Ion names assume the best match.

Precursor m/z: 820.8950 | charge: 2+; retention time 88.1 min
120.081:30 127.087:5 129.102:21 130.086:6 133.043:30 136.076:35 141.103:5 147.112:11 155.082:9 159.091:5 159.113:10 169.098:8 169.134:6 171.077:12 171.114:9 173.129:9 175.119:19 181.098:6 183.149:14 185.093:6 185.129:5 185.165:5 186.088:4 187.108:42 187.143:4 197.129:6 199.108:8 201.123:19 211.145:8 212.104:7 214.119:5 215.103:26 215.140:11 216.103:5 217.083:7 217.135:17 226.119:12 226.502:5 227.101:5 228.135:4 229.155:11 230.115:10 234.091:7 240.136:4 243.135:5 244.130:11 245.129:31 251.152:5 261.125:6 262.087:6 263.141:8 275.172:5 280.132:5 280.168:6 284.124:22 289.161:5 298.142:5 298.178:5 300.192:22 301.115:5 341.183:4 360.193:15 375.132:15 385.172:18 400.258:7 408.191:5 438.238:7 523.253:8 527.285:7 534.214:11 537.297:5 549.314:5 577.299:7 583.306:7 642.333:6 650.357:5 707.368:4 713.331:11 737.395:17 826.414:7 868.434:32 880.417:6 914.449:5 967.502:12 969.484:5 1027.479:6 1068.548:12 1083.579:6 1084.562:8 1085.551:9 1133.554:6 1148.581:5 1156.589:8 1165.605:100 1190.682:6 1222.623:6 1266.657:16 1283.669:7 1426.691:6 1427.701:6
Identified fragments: y1 +R 175.119, y2 +N 289.161, y4 +FL 549.314, y5 +T 650.357, y6 +S 737.395, y7 +M 868.434, y8 +V 967.502, y9 +T 1068.548, y10 +P 1165.605, y10++ 583.306, y11 +T 1266.657, y12 +C(+57.02) 1426.691, b2 +DV 215.103, b3 +C(+57.02) 375.132, y10-NH3 1148.581, a2 187.108, int. PTV-H2O 280.168, int. PTV 298.178, immonium F 120.081, immonium C(cam) 133.043, y12 isotope 1427.701
First choice: DVC(+57.02)TPTVMSTFLNR
Estimated confidence: very strong, 99%
Lower-ranked matches: none in contention
Elemental formula: C69H113N19O23S2
Backbone bonds with an ion: 11 of 13
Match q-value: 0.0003
Precursor neutral mass: 1639.775 Da
Looks chimeric with: LHTETMIANEGMYTGQFVYAGK (3+), giving y1 147.112, b2 251.152, y3 275.172, y4 438.238, b6 713.331, b7 826.414

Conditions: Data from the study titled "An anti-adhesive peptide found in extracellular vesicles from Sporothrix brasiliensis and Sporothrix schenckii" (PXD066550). Species of origin: Sporothrix sp. The digesting enzyme was trypsin. Acquisition details: instrument Orbitrap Exploris 480, fragmentation HCD.